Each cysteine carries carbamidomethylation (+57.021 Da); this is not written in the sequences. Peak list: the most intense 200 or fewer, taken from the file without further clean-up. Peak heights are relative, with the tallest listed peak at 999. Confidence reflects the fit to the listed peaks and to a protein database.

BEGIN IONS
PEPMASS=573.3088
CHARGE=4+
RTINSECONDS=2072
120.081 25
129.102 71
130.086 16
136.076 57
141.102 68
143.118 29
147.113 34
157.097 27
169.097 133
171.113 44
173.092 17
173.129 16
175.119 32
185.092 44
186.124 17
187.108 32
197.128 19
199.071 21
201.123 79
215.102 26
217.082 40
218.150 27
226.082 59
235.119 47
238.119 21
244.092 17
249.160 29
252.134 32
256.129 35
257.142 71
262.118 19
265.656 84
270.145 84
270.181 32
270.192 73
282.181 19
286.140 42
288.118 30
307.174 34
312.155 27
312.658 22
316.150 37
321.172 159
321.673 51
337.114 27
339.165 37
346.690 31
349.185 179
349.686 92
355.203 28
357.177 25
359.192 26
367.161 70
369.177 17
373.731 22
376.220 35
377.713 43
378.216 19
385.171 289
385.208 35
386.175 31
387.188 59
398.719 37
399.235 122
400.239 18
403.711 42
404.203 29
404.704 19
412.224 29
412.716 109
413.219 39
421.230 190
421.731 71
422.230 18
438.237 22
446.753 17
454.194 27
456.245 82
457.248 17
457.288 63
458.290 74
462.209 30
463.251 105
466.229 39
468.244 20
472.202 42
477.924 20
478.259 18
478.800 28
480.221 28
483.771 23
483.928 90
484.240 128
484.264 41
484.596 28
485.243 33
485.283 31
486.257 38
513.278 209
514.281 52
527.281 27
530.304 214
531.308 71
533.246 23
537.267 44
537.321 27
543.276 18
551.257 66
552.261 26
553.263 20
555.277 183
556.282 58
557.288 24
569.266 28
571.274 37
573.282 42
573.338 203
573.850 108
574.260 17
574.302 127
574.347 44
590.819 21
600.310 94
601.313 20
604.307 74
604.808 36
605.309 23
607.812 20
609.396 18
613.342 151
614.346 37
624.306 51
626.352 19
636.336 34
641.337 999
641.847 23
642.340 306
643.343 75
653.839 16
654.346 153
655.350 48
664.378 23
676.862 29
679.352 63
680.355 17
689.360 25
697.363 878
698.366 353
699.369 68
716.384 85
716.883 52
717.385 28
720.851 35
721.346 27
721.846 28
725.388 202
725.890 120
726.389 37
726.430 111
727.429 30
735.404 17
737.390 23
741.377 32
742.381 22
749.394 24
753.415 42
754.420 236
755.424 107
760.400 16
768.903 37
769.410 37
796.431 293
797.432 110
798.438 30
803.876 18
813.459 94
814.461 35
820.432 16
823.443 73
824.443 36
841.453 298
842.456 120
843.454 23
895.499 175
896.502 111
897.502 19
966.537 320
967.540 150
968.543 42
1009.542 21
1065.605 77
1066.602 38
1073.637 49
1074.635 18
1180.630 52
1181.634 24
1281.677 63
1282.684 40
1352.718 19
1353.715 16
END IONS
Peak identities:
147.113 y1 +K
218.150 y2 +A
376.220 y4 +SA
463.251 y5 +S
600.310 y6 +H
697.363 y7 +P
349.185 y7(2+)
796.431 y8 +V
398.719 y8(2+)
895.499 y9 +V
966.537 y10 +A
483.771 y10(2+)
1065.605 y11 +V
1180.630 y12 +D
590.819 y12(2+)
1281.677 y13 +T
1352.718 y14 +A
676.862 y14(2+)
725.388 y15(2+) +P
483.928 y15(3+)
768.903 y16(2+) +S
270.192 b2 +RL
399.235 b3 +E
513.278 b4 +N
257.142 b4(2+)
641.337 b5 +Q
321.172 b5(2+)
754.420 b6 +L
377.713 b6(2+)
841.453 b7 +S
421.230 b7(2+)
1009.542 b9 +PA
129.102 y1-H2O
130.086 y1-NH3
201.123 y2-NH3
359.192 y4-NH3
679.352 y7-H2O
716.384 y15-H2O(2+)
624.306 b5-NH3
737.390 b6-NH3
823.443 b7-H2O
412.224 b7-H2O(2+)
412.716 b7-NH3(2+)
604.307 b11-H2O(2+)
653.839 b12-H2O(2+)
689.360 b13-H2O(2+)
485.283 a4
613.342 a5
726.430 a6
813.459 a7
141.102 int PA-CO
143.118 int VA-CO
157.097 int SP-CO
169.097 int PA
171.113 int VA
173.092 int AT
185.092 int SP
187.108 int DV-CO
197.128 int VP
199.071 int TD-H2O
215.102 int DV
217.082 int TD
226.082 int EN-H2O
235.119 int PH
238.119 int SPA-H2O
244.092 int EN
252.134 int PAT-H2O
256.129 int SPA
270.145 int PAT
270.181 int VAV
286.140 int DVA
288.118 int ATD
316.150 int TDV
339.165 int LEN-H2O
357.177 int LEN
385.171 int PATD
385.208 int DVAV
387.188 int ATDV
480.221 int PHSSA
484.240 int PATDV
551.257 int PHSSAA
555.277 int PATDVA
321.673 b5(2+) isotope
349.686 y7(2+) isotope
378.216 b6(2+) isotope
386.175 int PATD isotope
400.239 b3 isotope
413.219 b7-NH3(2+) isotope
421.731 b7(2+) isotope
422.230 b7(2+) 2nd isotope
484.264 y15(3+) isotope
484.596 y15(3+) 2nd isotope
485.243 int PATDV isotope
514.281 b4 isotope
552.261 int PHSSAA isotope
553.263 int PHSSAA 2nd isotope
556.282 int PATDVA isotope
557.288 int PATDVA 2nd isotope
601.313 y6 isotope
604.808 b11-H2O(2+) isotope
605.309 b11-H2O(2+) 2nd isotope
614.346 a5 isotope
642.340 b5 isotope
643.343 b5 2nd isotope
680.355 y7-H2O isotope
698.366 y7 isotope
699.369 y7 2nd isotope
716.883 y15-H2O(2+) isotope
717.385 y15-H2O(2+) 2nd isotope
725.890 y15(2+) isotope
726.389 y15(2+) 2nd isotope
727.429 a6 isotope
755.424 b6 isotope
769.410 y16(2+) isotope
797.432 y8 isotope
798.438 y8 2nd isotope
814.461 a7 isotope
824.443 b7-H2O isotope
842.456 b7 isotope
843.454 b7 2nd isotope
896.502 y9 isotope
897.502 y9 2nd isotope
967.540 y10 isotope
968.543 y10 2nd isotope
1066.602 y11 isotope
1181.634 y12 isotope
1282.684 y13 isotope
1353.715 y14 isotope
Leading candidate: RLENQLSPATDVAVVPHSSAAK (confidence 0.99)
PTMs: none | Calculated mass: 2289.2077 Da | Matched intensity: 79% | Bond coverage: 19 of 21 | Protein match: Lipopolysaccharide assembly protein A (lapA, P0ACV4) | Position in protein: 80-101 | Species: Escherichia coli | Measured neutral mass: 2289.206 Da | Order not shown by the fragments: R1-L2, S19-A20

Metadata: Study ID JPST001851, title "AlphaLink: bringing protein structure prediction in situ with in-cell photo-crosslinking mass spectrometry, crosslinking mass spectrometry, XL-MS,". The sample was taken from Escherichia coli. Sample conditions: run type: fraction series; strain: K12; material: cells; treatment: photo-leucine labelling and in-cell UV crosslinking; dose: 0.75 mM photo-leucine; time: 22 h growth; medium: M9 minimal medium with 0.2% glucose; extract: membrane fraction, crosslinked peptides enriched by SCX and SEC; fraction: SCX20_SEC10. Protease for the digest: trypsin. The mass spectrometer used for acquisition was Orbitrap Fusion Lumos.